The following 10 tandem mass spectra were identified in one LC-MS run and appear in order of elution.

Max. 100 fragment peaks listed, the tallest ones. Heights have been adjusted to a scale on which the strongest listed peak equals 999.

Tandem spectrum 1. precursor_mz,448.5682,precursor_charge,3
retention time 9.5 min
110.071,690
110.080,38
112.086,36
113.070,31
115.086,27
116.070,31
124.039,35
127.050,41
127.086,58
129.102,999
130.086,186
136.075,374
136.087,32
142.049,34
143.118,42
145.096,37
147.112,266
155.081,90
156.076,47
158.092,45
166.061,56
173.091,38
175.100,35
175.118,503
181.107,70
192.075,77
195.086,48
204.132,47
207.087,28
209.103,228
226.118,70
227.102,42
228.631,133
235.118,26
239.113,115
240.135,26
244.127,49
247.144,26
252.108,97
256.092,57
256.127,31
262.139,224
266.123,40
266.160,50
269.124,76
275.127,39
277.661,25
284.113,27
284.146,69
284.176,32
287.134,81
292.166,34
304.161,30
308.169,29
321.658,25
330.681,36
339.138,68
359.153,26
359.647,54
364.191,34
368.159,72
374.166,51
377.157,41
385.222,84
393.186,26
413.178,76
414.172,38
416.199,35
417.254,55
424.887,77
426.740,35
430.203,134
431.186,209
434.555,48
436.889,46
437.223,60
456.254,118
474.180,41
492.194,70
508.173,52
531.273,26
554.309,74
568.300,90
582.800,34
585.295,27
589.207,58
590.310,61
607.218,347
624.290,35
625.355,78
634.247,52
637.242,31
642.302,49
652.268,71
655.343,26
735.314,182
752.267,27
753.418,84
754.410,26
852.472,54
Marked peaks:
* 110.07 = immonium H
* 112.09 = immonium R-17
* 158.09 = y1-17
* 175.12 = y1
* 181.11 = a2
* 209.10 = b2
* 266.12 = b3
* 277.66 = y4(2+)
* 417.25 = y3
* 424.89 = y11(3+)
* 426.74 = y7(2+)
* 531.27 = y9-17(2+)
* 554.31 = y4
* 568.30 = y10(2+)
* 585.30 = b11(2+)
* 625.36 = y5
* 753.42 = y6
* 852.47 = y7
Peptide: AHGPEVQAHNKR
Probability correct: 0.99
Mods: none | Residues the ladder does not order: P4-E5, N10-K11

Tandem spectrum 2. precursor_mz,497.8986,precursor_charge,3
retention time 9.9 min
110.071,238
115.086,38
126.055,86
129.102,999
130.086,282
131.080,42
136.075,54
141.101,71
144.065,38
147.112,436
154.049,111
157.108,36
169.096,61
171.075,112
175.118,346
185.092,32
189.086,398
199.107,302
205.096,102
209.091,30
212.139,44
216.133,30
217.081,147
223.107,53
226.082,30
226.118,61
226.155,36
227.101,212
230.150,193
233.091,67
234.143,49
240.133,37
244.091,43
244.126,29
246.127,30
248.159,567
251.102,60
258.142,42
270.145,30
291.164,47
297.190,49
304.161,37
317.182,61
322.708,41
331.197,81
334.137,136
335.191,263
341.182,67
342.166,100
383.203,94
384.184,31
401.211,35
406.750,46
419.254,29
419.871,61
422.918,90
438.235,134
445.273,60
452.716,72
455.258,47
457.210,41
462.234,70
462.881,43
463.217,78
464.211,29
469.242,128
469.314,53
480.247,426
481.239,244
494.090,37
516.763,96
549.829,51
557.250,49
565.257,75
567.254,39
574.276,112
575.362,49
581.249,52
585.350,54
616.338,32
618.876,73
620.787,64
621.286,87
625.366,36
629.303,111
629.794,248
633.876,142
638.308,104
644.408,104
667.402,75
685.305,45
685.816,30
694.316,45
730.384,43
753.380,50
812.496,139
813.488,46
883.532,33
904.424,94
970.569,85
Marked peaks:
* 129.10 = y1-18
* 130.09 = y1-17
* 147.11 = y1
* 189.09 = a2
* 216.13 = y2-18
* 217.08 = b2
* 234.14 = y2
* 331.20 = y3
* 383.20 = internal REP
* 452.72 = y7(2+)
* 516.76 = y8(2+)
* 574.28 = y9(2+)
* 581.25 = b9(2+)
* 616.34 = y5
* 629.30 = y10-18(2+)
* 629.79 = y10-17(2+)
* 638.31 = y10(2+)
* 694.32 = y11-17(2+)
* 730.38 = y6
* 904.42 = y7
Peptide: SEQDKC[+71.0371]NREPSK
Probability correct: 0.90

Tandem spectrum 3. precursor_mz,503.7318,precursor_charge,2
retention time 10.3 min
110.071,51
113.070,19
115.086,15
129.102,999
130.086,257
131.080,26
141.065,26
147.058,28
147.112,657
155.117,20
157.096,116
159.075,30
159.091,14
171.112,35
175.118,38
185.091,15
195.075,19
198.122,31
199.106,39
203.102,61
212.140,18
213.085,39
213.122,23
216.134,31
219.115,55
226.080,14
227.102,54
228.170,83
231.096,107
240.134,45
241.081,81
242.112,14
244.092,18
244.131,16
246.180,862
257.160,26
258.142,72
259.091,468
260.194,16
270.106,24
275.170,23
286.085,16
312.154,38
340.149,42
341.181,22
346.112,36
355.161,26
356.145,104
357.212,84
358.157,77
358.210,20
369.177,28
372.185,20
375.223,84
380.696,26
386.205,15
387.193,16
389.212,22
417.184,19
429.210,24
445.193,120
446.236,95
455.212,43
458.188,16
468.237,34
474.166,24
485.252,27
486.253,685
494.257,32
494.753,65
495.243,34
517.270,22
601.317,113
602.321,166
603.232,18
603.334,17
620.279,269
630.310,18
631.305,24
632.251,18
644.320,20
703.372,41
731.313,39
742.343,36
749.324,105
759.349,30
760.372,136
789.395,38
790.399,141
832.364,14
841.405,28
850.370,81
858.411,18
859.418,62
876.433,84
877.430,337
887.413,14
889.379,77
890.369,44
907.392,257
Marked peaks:
* 129.10 = a2
* 130.09 = y1-17
* 147.11 = y1
* 157.10 = b2
* 240.13 = b3-18
* 257.16 = y2-18
* 258.14 = b3
* 275.17 = y2
* 369.18 = b4-18
* 372.19 = y3-17
* 387.19 = b4
* 389.21 = y3
* 429.21 = y4-17
* 445.19 = y8-18(2+)
* 446.24 = y4
* 620.28 = y5
* 731.31 = y6-18
* 749.32 = y6
* 832.36 = y7-18
* 850.37 = y7
* 889.38 = y8-18
* 890.37 = y8-17
* 907.39 = y8
Peptide: VGTEC[+71.0371]GNQK
Probability correct: 0.90

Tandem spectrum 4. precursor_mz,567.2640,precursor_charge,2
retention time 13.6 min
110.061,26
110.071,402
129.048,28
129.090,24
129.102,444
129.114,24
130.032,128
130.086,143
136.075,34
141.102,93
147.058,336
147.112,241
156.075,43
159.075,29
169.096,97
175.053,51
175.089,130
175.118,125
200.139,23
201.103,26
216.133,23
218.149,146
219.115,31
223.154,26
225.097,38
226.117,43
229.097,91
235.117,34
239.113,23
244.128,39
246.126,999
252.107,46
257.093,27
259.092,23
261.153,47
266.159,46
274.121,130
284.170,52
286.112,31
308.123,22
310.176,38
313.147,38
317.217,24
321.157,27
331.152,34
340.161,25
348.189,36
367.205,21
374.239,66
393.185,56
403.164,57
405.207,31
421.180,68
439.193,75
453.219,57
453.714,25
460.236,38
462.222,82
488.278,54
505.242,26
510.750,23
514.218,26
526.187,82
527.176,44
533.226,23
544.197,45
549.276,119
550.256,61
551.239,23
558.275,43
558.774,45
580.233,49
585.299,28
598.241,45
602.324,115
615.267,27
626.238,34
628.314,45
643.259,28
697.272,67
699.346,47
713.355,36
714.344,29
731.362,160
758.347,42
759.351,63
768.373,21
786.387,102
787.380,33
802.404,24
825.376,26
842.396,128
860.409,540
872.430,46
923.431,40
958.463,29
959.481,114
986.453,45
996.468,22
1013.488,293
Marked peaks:
* 129.10 = y1-18
* 130.09 = y1-17
* 147.06 = a1
* 147.11 = y1
* 200.14 = y2-18
* 218.15 = y2
* 246.13 = a2
* 259.09 = internal EE
* 274.12 = b2
* 286.11 = internal NNG
* 317.22 = y3
* 374.24 = y4
* 403.16 = b3
* 488.28 = y5
* 585.30 = y6-17
* 602.32 = y6
* 713.36 = y7-18
* 714.34 = y7-17
* 731.36 = y7
* 842.40 = y8-18
* 860.41 = y8
* 959.48 = y9
Peptide: C[+71.0371]VEENNGVAK
Probability correct: 0.90

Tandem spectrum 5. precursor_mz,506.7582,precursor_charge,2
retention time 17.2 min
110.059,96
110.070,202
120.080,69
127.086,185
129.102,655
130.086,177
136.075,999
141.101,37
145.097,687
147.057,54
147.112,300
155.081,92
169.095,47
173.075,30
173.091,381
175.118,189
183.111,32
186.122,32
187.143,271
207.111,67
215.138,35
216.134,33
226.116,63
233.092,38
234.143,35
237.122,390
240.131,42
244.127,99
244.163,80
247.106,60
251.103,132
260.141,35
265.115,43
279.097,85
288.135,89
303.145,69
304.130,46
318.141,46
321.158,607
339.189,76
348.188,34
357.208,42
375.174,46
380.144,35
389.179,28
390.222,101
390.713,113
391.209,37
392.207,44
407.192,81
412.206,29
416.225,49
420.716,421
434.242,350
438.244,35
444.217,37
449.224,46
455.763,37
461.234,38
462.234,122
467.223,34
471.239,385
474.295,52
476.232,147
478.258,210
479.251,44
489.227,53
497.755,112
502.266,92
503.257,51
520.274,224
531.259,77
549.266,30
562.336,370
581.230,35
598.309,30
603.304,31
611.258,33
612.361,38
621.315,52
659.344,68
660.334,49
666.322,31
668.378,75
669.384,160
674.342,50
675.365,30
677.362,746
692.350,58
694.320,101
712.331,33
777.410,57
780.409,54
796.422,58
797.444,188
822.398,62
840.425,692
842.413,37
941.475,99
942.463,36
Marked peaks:
* 129.10 = y1-18
* 130.09 = y1-17
* 136.08 = immonium Y
* 145.10 = a2
* 147.11 = y1
* 155.08 = b2-18
* 173.09 = b2
* 216.13 = internal DK-28
* 237.12 = internal TY-28
* 244.13 = internal DK
* 247.11 = internal TY-18
* 251.10 = internal YD-28
* 260.14 = internal LC[+71.0371]-28
* 265.12 = internal TY
* 279.10 = internal YD
* 288.14 = internal LC[+71.0371]
* 303.15 = y2-18
* 304.13 = y2-17
* 318.14 = b3-18
* 321.16 = y2
* 339.19 = y5(2+)
* 380.14 = internal TYD
* 407.19 = internal YDK
* 412.21 = y6-17(2+)
* 420.72 = y6(2+)
* 434.24 = y3
* 462.23 = y7-18(2+)
* 471.24 = y7(2+)
* 497.76 = precursor-18(2+)
* 520.27 = internal YDKL
* 531.26 = internal DKLC[+71.0371]
* 562.34 = y4
* 660.33 = y5-17
* 674.34 = b6-18
* 677.36 = y5
* 840.43 = y6
* 941.48 = y7
Peptide: ATYDKLC[+71.0371]K
Probability correct: 0.90

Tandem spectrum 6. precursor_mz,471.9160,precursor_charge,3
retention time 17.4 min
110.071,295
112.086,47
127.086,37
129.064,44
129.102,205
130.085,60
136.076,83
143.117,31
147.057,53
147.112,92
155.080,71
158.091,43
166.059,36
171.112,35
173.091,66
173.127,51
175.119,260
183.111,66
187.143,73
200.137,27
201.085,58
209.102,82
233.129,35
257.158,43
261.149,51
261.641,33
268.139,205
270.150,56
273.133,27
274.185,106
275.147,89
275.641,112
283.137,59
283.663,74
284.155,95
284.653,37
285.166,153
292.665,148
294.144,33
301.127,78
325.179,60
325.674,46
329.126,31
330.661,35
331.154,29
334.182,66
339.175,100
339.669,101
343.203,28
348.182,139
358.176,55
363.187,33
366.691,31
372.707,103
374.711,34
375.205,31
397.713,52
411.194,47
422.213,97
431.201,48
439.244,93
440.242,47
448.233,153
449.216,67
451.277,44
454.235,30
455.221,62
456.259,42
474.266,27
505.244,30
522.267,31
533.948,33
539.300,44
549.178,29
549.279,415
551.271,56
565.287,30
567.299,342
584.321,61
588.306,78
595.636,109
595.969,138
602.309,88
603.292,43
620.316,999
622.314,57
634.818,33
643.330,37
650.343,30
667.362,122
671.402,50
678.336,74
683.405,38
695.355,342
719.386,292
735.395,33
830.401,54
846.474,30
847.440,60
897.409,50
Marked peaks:
* 112.09 = immonium R-17
* 127.09 = internal PG-28
* 143.12 = internal VA-28
* 155.08 = internal PG
* 158.09 = y1-17
* 171.11 = internal VA
* 173.09 = internal AT
* 175.12 = y1
* 257.16 = y2-17
* 268.14 = b2-17
* 274.19 = y2
* 275.15 = y4(2+)
* 275.64 = b5-17(2+)
* 283.14 = internal PGQ
* 284.16 = b5(2+)
* 285.17 = b2
* 339.18 = b6-18(2+)
* 339.67 = b6-17(2+)
* 348.18 = b6(2+)
* 397.71 = b7(2+)
* 422.21 = b4-17
* 431.20 = y3-17
* 439.24 = b4
* 448.23 = y3
* 539.30 = a5
* 549.28 = y4
* 565.29 = y10(2+)
* 567.30 = b5
* 602.31 = y5-18
* 603.29 = y5-17
* 620.32 = y5
* 667.36 = a6
* 678.34 = b6-17
* 695.36 = b6
* 719.39 = y6
* 847.44 = y7
Peptide: QRPGQQVATC[+71.0371]VR
Probability correct: 0.90

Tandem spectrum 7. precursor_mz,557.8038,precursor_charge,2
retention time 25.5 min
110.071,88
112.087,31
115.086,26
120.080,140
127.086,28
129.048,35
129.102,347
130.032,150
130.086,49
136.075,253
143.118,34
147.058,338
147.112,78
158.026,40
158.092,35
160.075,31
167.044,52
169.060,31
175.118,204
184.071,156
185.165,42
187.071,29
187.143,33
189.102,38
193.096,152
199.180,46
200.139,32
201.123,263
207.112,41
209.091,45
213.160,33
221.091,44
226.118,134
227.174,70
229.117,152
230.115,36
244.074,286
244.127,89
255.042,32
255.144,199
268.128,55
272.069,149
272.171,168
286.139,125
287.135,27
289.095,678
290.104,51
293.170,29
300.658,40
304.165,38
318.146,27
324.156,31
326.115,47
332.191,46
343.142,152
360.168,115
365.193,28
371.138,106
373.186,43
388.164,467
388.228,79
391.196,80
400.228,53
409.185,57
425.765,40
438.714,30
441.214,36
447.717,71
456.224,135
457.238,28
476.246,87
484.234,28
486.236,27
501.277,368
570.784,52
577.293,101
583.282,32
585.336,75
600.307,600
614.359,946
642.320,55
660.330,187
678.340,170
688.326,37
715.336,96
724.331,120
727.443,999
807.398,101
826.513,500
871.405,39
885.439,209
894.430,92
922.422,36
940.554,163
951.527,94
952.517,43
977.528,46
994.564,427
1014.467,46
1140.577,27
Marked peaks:
* 112.09 = immonium R-17
* 147.06 = a1
* 158.09 = y1-17
* 175.12 = y1
* 185.17 = internal VI-28
* 199.18 = internal II-28
* 213.16 = internal VI
* 226.12 = internal QP
* 227.17 = internal II
* 255.14 = y2-17
* 272.07 = b2-17
* 272.17 = y2
* 289.10 = b2
* 360.17 = a3
* 371.14 = b3-17
* 388.16 = b3
* 400.23 = y3
* 501.28 = y4
* 614.36 = y5
* 727.44 = y6
* 826.51 = y7
* 940.55 = y8
Peptide: C[+71.0371]NVIITQPR
Probability correct: 0.90

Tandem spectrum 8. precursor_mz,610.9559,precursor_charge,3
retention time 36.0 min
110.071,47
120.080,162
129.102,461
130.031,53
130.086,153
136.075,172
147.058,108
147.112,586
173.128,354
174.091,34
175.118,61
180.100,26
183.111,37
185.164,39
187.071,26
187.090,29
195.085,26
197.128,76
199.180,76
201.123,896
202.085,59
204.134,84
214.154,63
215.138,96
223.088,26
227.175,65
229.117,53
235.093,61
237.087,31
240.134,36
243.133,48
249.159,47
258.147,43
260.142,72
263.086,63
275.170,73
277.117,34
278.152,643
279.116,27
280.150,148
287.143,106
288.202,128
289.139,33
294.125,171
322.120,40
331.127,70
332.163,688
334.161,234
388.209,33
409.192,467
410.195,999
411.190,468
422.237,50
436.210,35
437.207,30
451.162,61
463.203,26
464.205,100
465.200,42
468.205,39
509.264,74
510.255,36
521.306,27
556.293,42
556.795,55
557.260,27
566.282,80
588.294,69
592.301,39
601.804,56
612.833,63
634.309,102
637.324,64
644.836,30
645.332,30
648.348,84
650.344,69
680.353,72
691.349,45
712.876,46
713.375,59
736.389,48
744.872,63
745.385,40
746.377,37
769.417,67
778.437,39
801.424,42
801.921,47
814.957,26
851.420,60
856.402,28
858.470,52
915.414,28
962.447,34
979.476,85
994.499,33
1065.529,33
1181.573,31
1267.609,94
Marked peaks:
* 120.08 = immonium F
* 129.10 = y1-18
* 130.09 = y1-17
* 147.06 = a1
* 147.11 = y1
* 204.13 = y2
* 258.15 = y3-17
* 275.17 = y3
* 294.13 = a2
* 322.12 = b2
* 422.24 = y4
* 451.16 = b3
* 521.31 = y5
* 634.31 = y12(2+)
* 650.34 = y6
* 778.44 = y7
* 1267.61 = y12
Peptide: C[+71.0371]FEISDADTKEVFAGK
Probability correct: 0.90

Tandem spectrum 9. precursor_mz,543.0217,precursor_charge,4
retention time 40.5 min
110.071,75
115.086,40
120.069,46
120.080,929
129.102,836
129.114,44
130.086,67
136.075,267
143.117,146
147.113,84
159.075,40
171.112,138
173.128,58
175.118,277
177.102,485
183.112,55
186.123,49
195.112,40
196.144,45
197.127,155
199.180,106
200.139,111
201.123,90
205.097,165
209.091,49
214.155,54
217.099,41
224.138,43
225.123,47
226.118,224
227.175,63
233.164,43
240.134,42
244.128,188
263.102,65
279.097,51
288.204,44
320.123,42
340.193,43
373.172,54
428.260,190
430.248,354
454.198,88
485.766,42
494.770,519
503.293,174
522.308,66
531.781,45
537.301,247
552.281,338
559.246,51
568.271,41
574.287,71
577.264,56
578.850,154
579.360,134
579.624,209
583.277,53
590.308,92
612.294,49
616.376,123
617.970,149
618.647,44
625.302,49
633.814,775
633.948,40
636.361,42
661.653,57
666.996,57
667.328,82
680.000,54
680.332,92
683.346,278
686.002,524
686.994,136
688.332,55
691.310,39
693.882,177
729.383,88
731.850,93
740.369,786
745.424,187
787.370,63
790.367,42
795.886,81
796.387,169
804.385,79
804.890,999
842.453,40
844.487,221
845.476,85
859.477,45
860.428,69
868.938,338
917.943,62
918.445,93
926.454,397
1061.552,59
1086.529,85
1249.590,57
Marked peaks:
* 120.08 = immonium F
* 129.11 = immonium R
* 136.08 = immonium Y
* 143.12 = a2
* 171.11 = b2
* 175.12 = y1
* 177.10 = internal GF-28
* 205.10 = internal GF
* 244.13 = internal DK
* 263.10 = internal FD
* 279.10 = internal YD
* 288.20 = y2
* 320.12 = internal GFD
* 373.17 = internal DKE
* 430.25 = y6(2+)
* 485.77 = y7-18(2+)
* 494.77 = y7(2+)
* 552.28 = y8(2+)
* 579.62 = y13(3+)
* 590.31 = y4
* 617.97 = y14(3+)
* 625.30 = y9-17(2+)
* 633.81 = y9(2+)
* 667.00 = y15(3+)
* 667.33 = y15(3+) 13C
* 683.35 = y10(2+)
* 686.00 = y16(3+)
* 729.38 = y5-17
* 731.85 = y11-17(2+)
* 740.37 = y11(2+)
* 795.89 = y12-18(2+)
* 804.39 = b7
* 804.89 = y12(2+)
* 860.43 = y13-17(2+)
* 868.94 = y13(2+)
* 917.94 = y14-17(2+)
* 918.45 = y14-17(2+) 13C
* 926.45 = y14(2+)
* 1086.53 = y8-17
* 1249.59 = y9-17
Peptide: LGFDKENVYDELRQC[+71.0371]IR
Probability correct: 0.90

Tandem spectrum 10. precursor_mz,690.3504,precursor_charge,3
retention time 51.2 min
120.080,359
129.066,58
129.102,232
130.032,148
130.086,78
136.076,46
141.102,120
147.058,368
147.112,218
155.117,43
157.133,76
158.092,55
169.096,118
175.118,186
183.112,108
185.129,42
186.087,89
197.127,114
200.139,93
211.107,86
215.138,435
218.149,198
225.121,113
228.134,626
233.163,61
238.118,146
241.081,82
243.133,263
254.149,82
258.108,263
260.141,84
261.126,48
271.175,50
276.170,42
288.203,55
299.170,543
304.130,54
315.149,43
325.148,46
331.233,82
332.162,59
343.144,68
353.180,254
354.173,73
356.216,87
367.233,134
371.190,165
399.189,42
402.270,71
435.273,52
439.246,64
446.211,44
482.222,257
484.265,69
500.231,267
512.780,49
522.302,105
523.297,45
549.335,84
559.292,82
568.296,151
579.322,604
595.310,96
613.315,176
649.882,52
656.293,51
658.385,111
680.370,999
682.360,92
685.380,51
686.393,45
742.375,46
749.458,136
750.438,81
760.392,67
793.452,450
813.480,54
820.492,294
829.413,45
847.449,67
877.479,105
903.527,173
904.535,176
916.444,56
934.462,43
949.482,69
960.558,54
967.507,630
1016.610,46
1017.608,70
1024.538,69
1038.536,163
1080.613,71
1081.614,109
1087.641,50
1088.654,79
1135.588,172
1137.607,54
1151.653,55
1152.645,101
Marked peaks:
* 120.08 = immonium F
* 141.10 = internal PA-28
* 158.09 = y1-17
* 169.10 = internal PA
* 175.12 = y1
* 215.14 = a2
* 225.12 = b2-18
* 243.13 = b2
* 258.11 = internal QE
* 271.18 = y2-17
* 288.20 = y2
* 343.14 = internal PAC[+71.0371]
* 353.18 = b3-18
* 371.19 = b3
* 435.27 = y3
* 482.22 = b4-18
* 500.23 = b4
* 522.30 = y4
* 559.29 = y10-18(2+)
* 568.30 = y10(2+)
* 579.32 = y5
* 595.31 = b5-18
* 613.32 = b5
* 680.37 = y6
* 742.38 = b6-18
* 760.39 = b6
* 793.45 = y7
* 829.41 = b7-18
* 916.44 = b8-18
* 934.46 = b8
* 949.48 = y8-18
* 967.51 = y8
* 1038.54 = y9
* 1135.59 = y10
Peptide: EIQEIFSSPAC[+71.0371]LTGSFLR
Probability correct: 0.90
Likely also present: LNALM[Oxidation]ASLFALAK [z=2] - y1 147.11, y2 218.15, b2 228.13, b3 299.17, y3 331.23, y4 402.27, y5 549.34, y8 820.49, y10 1080.61

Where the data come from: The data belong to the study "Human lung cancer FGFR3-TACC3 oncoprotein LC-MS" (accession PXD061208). Organism(s): Homo sapiens. Recorded for this sample: strain: A549; material: cell lysate immunoprecipitate; genotype: FGFR3 overexpression; extract: anti-FLAG immunoprecipitation. Protein cleavage by trypsin. Spectra were acquired by HCD fragmentation; the instrument was Orbitrap Exploris 480.